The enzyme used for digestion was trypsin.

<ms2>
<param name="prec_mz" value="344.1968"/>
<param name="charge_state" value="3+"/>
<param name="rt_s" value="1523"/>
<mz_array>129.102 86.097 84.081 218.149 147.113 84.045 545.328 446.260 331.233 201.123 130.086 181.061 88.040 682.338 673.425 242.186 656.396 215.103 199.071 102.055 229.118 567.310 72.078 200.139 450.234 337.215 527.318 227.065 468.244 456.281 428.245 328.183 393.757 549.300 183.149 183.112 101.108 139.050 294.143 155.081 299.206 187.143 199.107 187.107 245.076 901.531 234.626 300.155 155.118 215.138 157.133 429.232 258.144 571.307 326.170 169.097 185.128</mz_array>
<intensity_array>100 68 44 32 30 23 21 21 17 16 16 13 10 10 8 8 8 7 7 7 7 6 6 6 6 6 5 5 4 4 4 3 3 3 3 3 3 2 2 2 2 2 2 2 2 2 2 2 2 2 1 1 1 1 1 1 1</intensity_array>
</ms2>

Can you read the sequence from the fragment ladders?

The precursor sits at m/z 344.1968 with charge 3+, so the neutral mass is 1029.569 Da.

Starting from water plus a proton (19.018), the y series reads from the C-terminus:
y1 147.113: +128.095 = K
y2 218.149: +71.036 = A
y3 331.233: +113.084 = L/I
y4 446.260: +115.027 = D
y5 545.328: +99.068 = V
y6 673.425: +128.097 = K
y8 901.531: +228.106 = maybe D + L/I, or E + V, or M + P; order not shown
Final y -> MH+: 129.04 = E

Combined: E{228.106}KVDLAK. These steps give only the mass of each gap. Read L as L or I.

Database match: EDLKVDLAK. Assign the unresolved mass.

- DL: calculated 228.111, observed 228.106
The whole peptide comes to 1029.571 Da, against 1029.569 measured.

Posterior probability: 99%
Ion assignments: 147.113 (y1), 218.149 (y2), 331.233 (y3), 446.260 (y4), 545.328 (y5), 673.425 (y6), 337.215 (y6²⁺), 393.757 (y7²⁺), 901.531 (y8), 245.076 (b2), 129.102 (y1-H2O), 130.086 (y1-NH3), 200.139 (y2-H2O), 201.123 (y2-NH3), 428.245 (y4-H2O), 429.232 (y4-NH3), 527.318 (y5-H2O), 656.396 (y6-NH3), 227.065 (b2-H2O), 468.244 (b4-H2O), 234.626 (b4-H2O²⁺), 567.310 (b5-H2O), 682.338 (b6-H2O), 102.055 (a1), 157.133 (LA-CO internal), 185.128 (LA internal), 187.107 (VD-CO internal), 215.103 (VD internal), 229.118 (DL internal), 242.186 (LK internal), 300.155 (DLA internal), 328.183 (VDL internal), 456.281 (DLKV internal), 84.045 (imm E-H2O), 84.081 (imm K-NH3), 86.097 (imm L/I), 88.040 (imm D), 101.108 (imm K)